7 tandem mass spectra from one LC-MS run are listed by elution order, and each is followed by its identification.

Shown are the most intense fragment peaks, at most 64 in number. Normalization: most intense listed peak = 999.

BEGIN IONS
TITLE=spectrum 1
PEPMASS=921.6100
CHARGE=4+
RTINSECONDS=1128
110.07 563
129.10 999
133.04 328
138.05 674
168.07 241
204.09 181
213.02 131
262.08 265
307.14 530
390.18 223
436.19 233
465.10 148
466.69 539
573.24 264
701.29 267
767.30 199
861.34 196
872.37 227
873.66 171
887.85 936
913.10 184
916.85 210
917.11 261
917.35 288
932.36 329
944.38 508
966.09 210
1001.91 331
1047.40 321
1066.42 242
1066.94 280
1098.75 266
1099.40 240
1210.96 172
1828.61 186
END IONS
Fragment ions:
y(2) +C[Carbamidomethyl]K 307.14
y(3) +E 436.19
y(4) +H 573.24
y(6) +C[Carbamidomethyl]Q 861.34
y(7) +A 932.36
y(7)²⁺ 466.69
y(8) +D 1047.40
b(3) +KTC[Carbamidomethyl] 390.18
b(16)²⁺ 887.85
b(17)²⁺ +I 944.38
b(18)²⁺ +D 1001.91
b(19)²⁺ +E 1066.42
b(21)²⁺ +C[Carbamidomethyl]E 1210.96
y(1)-H2O 129.10
p-H2O⁴⁺ 916.85
p-NH3⁴⁺ 917.11
int TC[Carbamidomethyl] 262.08
imm(H) 110.07
imm(C(cam)) 133.04
p-NH3⁴⁺ iso1 917.35
What it could be:
1. KTC[Carbamidomethyl]PEGSEASHDTC[Carbamidomethyl]VDIDEC[Carbamidomethyl]ENTDAC[Carbamidomethyl]QHEC[Carbamidomethyl]K as its M+1 isotope (90%)
Calculated mass: 3681.4018 Da
Precursor neutral mass: 3682.411 Da (M+1 peak)

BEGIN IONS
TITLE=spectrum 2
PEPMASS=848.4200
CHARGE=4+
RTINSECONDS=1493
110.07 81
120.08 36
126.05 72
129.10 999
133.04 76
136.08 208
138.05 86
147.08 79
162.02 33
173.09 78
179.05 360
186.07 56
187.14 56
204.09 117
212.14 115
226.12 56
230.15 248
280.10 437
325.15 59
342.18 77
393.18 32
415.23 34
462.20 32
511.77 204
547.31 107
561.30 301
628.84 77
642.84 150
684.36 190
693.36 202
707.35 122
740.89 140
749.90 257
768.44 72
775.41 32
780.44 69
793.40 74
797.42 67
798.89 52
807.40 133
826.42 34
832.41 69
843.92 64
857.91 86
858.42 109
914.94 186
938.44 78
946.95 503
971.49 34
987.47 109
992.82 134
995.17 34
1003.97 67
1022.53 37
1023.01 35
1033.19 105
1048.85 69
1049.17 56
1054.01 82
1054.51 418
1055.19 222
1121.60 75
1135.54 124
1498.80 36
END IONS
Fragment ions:
y(1) +C[Carbamidomethyl] 179.05
y(2) +T 280.10
y(3) +L 393.18
y(6) +QVS 707.35
y(16)²⁺ 946.95
y(18)²⁺ +TL 1054.01
y(19)²⁺ +Y 1135.54
y(25)³⁺ 992.82
y(27)³⁺ +GQ 1054.51
b(2) +TK 230.15
b(4) +GQ 415.23
b(7) +PRE 797.42
b(9) +PQ 1022.53
b(9)²⁺ 511.77
b(10) +V 1121.60
b(10)²⁺ 561.30
b(11)²⁺ +Y 642.84
b(12)²⁺ +T 693.36
b(13) +L 1498.80
b(13)²⁺ 749.90
y(4)-H2O 462.20
y(16)-CH4SO²⁺ 914.94
y(16)-NH3²⁺ 938.44
b(2)-H2O 212.14
b(12)-H2O²⁺ 684.36
b(13)-H2O²⁺ 740.89
p-H2O⁴⁺ 843.92
int QP 226.12
int NQV 342.18
imm(C(cam)) 133.04
imm(Y) 136.08
What it could be:
1. TKGQPREPQVYTLPPSREEM[Oxidation]TKNQVSLTC[Carbamidomethyl] (90%)
Calculated mass: 3389.6708 Da
Precursor neutral mass: 3389.651 Da

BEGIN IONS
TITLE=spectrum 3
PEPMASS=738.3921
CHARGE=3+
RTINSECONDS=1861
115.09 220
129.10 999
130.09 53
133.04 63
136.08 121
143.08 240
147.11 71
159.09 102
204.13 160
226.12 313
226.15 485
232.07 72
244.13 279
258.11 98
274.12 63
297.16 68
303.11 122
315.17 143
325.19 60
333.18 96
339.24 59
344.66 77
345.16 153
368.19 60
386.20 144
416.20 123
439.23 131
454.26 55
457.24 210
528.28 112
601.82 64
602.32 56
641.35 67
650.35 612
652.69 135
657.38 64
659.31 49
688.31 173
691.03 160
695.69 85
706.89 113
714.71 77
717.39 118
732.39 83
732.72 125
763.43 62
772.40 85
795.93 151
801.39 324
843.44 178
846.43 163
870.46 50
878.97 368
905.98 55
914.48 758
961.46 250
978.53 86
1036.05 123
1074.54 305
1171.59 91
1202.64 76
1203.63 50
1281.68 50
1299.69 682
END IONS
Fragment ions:
y(1) +K 147.11
y(2) +G 204.13
y(3) +E 333.18
y(6) +LRD 717.39
y(7) +E 846.43
y(8) +D 961.46
y(9) +L 1074.54
y(10) +K 1202.64
y(10)²⁺ 601.82
y(11) +P 1299.69
y(11)²⁺ 650.35
y(12)²⁺ +L 706.89
y(13)²⁺ +L 763.43
y(14)²⁺ +C[Carbamidomethyl] 843.44
y(15)²⁺ +A 878.97
y(17)²⁺ +KA 978.53
y(17)³⁺ 652.69
y(18)²⁺ +D 1036.05
y(18)³⁺ 691.03
y(19)³⁺ +A 714.71
b(2) +AA 143.08
b(3) +D 258.11
b(4) +K 386.20
b(5) +A 457.24
b(6) +A 528.28
b(7) +C[Carbamidomethyl] 688.31
b(7)²⁺ 344.66
b(8) +L 801.39
b(9) +L 914.48
y(1)-H2O 129.10
y(1)-NH3 130.09
y(3)-H2O 315.17
y(11)-H2O 1281.68
y(11)-H2O²⁺ 641.35
y(15)-NH3²⁺ 870.46
y(16)-NH3²⁺ 905.98
b(4)-H2O 368.19
b(5)-H2O 439.23
a(2) 115.09
p-H2O³⁺ 732.39
p-NH3³⁺ 732.72
int PK 226.15
int AC[Carbamidomethyl] 232.07
int DK 244.13
int C[Carbamidomethyl]L 274.12
int AAC[Carbamidomethyl] 303.11
int LPK 339.24
int AC[Carbamidomethyl]L 345.16
int AAC[Carbamidomethyl]L 416.20
int PKLD 454.26
imm(C(cam)) 133.04
What it could be:
1. AADKAAC[Carbamidomethyl]LLPKLDELRDEGK (99%)
Calculated mass: 2212.1522 Da
Precursor neutral mass: 2212.154 Da

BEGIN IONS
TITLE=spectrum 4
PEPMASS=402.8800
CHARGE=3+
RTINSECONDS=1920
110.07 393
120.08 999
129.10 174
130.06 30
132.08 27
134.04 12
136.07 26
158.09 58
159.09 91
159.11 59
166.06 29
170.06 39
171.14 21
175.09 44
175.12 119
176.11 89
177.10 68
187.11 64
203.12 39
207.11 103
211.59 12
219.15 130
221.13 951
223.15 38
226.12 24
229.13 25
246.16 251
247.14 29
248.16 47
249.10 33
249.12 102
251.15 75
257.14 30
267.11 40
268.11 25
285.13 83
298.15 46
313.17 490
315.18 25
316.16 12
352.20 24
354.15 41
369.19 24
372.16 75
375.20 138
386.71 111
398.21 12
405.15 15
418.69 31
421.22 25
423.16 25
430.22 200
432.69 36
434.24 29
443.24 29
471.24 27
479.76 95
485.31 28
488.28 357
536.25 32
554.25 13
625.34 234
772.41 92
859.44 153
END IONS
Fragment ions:
y(1) +R 175.12
y(2) +A 246.16
y(3) +E 375.20
y(4) +L 488.28
y(5) +H 625.34
y(5)²⁺ 313.17
y(6) +F 772.41
y(6)²⁺ 386.71
y(7) +S 859.44
y(7)²⁺ 430.22
y(8)²⁺ +V 479.76
b(2) +TF 249.12
y(2)-NH3 229.13
y(7)-H2O²⁺ 421.22
y(8)-NH3²⁺ 471.24
a(2) 221.13
int VS-CO 159.11
int VS 187.11
int FV-CO 219.15
int HL-CO 223.15
int FV 247.14
int HL 251.15
int FH-CO 257.14
int FH 285.13
int SFH-H2O 354.15
int SFH 372.16
int FHL 398.21
imm(H) 110.07
imm(F) 120.08
What it could be:
1. TFVSFHLEAR (99%)
Calculated mass: 1205.6193 Da
Precursor neutral mass: 1205.618 Da

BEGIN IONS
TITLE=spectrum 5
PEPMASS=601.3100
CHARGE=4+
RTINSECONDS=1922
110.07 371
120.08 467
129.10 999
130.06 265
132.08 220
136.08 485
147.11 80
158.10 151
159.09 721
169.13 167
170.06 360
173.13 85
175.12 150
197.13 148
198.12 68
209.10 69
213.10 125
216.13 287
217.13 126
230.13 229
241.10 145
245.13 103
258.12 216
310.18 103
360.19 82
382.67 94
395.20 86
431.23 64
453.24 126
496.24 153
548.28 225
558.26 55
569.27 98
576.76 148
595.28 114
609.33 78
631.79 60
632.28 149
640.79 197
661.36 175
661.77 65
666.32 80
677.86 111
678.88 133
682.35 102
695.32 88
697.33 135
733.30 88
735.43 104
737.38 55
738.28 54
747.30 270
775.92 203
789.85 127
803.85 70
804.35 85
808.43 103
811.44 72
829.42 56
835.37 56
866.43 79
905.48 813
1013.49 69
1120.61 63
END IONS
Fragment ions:
y(1) +R 175.12
y(5) 548.28
y(6) +L 661.36
y(7) +F 808.43
y(8) +P 905.48
y(8)²⁺ 453.24
y(10) +SK 1120.61
y(12)²⁺ +YA 677.86
y(14)²⁺ +PV 775.92
y(15)²⁺ +A 811.44
b(2) +WA 258.12
a(2) 230.13
int PV-CO 169.13
int PV 197.13
int SK-H2O 198.12
int HA 209.10
int SK 216.13
int PF-CO 217.13
int PF 245.13
int PVY 360.19
int APVY 431.23
imm(H) 110.07
imm(F) 120.08
imm(Y) 136.08
imm(W) 159.09
What it could be:
1. WAVDATHAPVYASKPFLGTSQR (90%)
Calculated mass: 2401.2179 Da
Precursor neutral mass: 2401.211 Da

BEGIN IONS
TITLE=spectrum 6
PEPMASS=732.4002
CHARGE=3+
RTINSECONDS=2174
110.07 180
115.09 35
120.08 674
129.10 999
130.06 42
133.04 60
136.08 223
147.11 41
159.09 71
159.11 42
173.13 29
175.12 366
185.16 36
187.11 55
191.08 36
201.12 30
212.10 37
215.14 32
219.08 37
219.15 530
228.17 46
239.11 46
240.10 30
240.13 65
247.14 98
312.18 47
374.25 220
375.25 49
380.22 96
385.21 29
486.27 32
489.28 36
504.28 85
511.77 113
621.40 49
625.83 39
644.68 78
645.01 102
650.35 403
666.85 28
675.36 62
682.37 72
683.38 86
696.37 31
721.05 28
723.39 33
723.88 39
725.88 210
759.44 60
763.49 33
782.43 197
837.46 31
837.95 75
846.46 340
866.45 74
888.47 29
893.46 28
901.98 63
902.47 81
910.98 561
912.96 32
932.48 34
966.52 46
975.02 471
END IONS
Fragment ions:
y(1) +R 175.12
y(3) +AK 374.25
y(4) +D 489.28
y(8)²⁺ 511.77
y(10)²⁺ +LD 625.83
y(11)²⁺ +L 682.37
y(12)²⁺ +S 725.88
y(13)²⁺ +L 782.43
y(14)²⁺ +Q 846.46
y(15)²⁺ +E 910.98
y(16)²⁺ +K 975.02
y(16)³⁺ 650.35
y(17)³⁺ +V 683.38
b(2) +FV 247.14
b(4) +KE 504.28
y(14)-H2O²⁺ 837.46
y(14)-NH3²⁺ 837.95
y(15)-H2O²⁺ 901.98
b(4)-H2O 486.27
b(15)-H2O²⁺ 902.47
a(2) 219.15
int LS-CO 173.13
int LS 201.12
int VK 228.17
imm(F) 120.08
What it could be:
1. FVKEQLSLLDRFTEDAKR (99%)
Calculated mass: 2194.1746 Da
Precursor neutral mass: 2194.179 Da

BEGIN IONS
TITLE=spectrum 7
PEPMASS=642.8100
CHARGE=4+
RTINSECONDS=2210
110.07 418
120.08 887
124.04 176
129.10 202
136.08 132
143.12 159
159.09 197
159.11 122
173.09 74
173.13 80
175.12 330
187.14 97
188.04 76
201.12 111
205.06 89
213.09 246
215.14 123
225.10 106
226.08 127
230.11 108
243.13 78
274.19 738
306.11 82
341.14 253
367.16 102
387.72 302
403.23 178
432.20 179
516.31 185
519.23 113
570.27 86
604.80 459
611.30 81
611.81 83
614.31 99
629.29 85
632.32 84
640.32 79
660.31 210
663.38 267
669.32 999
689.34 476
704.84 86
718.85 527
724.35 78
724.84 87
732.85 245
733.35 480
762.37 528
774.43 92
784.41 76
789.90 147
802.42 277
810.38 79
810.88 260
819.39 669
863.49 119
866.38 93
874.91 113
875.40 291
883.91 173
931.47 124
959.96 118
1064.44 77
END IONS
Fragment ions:
y(1) +R 175.12
y(2) +V 274.19
y(3) +E 403.23
y(4) +L 516.31
y(5) +F 663.38
y(9)²⁺ 604.80
y(10)²⁺ +E 669.32
y(11)²⁺ +V 718.85
y(12)²⁺ +S 762.37
y(13)²⁺ +N 819.39
y(14)²⁺ +E 883.91
b(3) +FFH 432.20
b(4) +S 519.23
b(5) +L 632.32
b(6) +G 689.34
b(7) +I 802.42
b(8) +E 931.47
y(10)-H2O²⁺ 660.31
y(13)-H2O²⁺ 810.38
y(13)-NH3²⁺ 810.88
y(14)-H2O²⁺ 874.91
y(14)-NH3²⁺ 875.40
y(16)-H2O²⁺ 959.96
b(5)-H2O 614.31
b(7)-H2O 784.41
a(7) 774.43
int SL-CO 173.13
int SL 201.12
int IE-CO 215.14
int HS 225.10
int IE 243.13
imm(H) 110.07
imm(F) 120.08
What it could be:
1. FFHSLGIENSVEC[Carbamidomethyl]RNDFLEVR (90%)
Calculated mass: 2567.2227 Da
Precursor neutral mass: 2567.211 Da

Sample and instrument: Organism(s): Homo sapiens. Experimental condition: material: urine; clinical group: healthy; extract: protein fraction (ultrafiltration retentate, digested); fraction: fraction 7-9; method: LC-MS/MS, Q Exactive. Precursor fragmentation: HCD.